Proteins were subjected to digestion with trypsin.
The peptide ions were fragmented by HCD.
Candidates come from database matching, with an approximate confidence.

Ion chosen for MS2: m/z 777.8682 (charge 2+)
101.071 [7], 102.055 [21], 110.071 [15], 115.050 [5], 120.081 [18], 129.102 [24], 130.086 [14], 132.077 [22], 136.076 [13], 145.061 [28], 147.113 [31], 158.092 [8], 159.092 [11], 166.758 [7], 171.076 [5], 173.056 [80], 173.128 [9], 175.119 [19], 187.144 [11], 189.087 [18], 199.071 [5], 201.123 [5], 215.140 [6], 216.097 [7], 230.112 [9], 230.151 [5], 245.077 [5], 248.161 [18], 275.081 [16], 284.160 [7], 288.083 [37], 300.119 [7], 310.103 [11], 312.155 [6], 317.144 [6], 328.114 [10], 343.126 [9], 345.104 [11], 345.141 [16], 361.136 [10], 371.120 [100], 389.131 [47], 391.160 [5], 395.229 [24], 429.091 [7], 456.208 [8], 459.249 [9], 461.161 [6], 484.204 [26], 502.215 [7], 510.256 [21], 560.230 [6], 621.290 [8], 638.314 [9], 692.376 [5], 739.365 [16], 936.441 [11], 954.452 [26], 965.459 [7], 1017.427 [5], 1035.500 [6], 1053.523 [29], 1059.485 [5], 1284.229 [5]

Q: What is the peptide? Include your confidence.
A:
* (+43.01)-EDTIVSQTQDFTK [confident]

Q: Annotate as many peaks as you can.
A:
- imm. Q, 101.07
- imm. E, 102.06
- imm. F, 120.08
- y1-H2O, 129.10
- y1-NH3, 130.09
- a1, 145.06
- y1, 147.11
- b1, 173.06
- internal TI-CO, 187.14
- internal TI, 215.14
- internal SQ, 216.10
- internal QT, 230.11
- y2-H2O, 230.15
- y2, 248.16
- b2, 288.08
- internal SQT, 317.14
- internal TQD, 345.14
- a3, 361.14
- b3-H2O, 371.12
- b3, 389.13
- internal QDF, 391.16
- y3, 395.23
- b4-H2O, 484.20
- b4, 502.22
- y4, 510.26
- y5-NH3, 621.29
- y5, 638.31
- y6, 739.37
- y8-H2O, 936.44
- y8, 954.45
- y9, 1053.52